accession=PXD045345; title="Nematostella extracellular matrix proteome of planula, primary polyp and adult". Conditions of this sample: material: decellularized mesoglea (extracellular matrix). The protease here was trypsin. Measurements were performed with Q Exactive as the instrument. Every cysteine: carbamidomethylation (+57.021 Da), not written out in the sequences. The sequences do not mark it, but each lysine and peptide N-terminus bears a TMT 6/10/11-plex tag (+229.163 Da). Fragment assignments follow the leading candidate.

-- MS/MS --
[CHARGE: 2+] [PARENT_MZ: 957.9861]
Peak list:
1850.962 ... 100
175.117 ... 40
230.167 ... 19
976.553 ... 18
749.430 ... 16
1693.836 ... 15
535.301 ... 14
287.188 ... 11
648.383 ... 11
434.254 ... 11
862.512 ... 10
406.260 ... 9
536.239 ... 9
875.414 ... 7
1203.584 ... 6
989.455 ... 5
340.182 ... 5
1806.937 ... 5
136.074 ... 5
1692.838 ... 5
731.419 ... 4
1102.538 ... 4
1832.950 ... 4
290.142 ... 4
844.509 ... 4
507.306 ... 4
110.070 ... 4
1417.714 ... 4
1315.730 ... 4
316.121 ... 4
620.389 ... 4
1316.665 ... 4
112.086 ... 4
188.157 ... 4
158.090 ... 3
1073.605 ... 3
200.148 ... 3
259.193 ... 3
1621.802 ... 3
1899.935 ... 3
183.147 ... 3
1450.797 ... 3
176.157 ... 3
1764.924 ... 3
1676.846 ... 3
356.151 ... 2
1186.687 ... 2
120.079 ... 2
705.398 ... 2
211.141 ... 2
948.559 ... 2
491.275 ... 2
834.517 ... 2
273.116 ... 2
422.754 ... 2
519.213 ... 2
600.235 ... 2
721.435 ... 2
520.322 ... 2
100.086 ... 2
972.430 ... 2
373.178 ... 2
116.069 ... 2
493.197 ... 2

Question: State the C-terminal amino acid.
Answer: R = arginine.

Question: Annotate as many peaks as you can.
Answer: 175.117 is y1 +R, 290.142 is y2 +D, 600.235 is y4 +YM[+15.9949], 287.188 is b1 +G, 434.254 is b2 +F, 535.301 is b3 +T, 648.383 is b4 +L, 749.430 is b5 +T, 862.512 is b6 +I, 976.553 is b7 +N, 1073.605 is b8 +P, 1186.687 is b9 +L, 1315.730 is b10 +E, 158.090 is y1-17, 273.116 is y2-17, 373.178 is y3-64, 536.239 is y4-64, 875.414 is y7-64, 989.455 is y8-64, 1102.538 is y9-64, 1203.584 is y10-64, 1316.665 is y11-64, 1417.714 is y12-64, 731.419 is b5-18, 844.509 is b6-18, 1676.846 is b13-64, 259.193 is a1, 406.260 is a2, 507.306 is a3, 620.389 is a4, 721.435 is a5, 834.517 is a6, 948.559 is a7, 183.147 is internal-PL-28, 211.141 is internal-PL, 340.182 is internal-PLE, 112.086 is imm(R-17), 120.079 is imm(F), 136.074 is imm(Y), 230.167 is tag ion

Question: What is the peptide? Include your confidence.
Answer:
* GFTLTINPLEYM[+15.9949]DR (confidence 99%)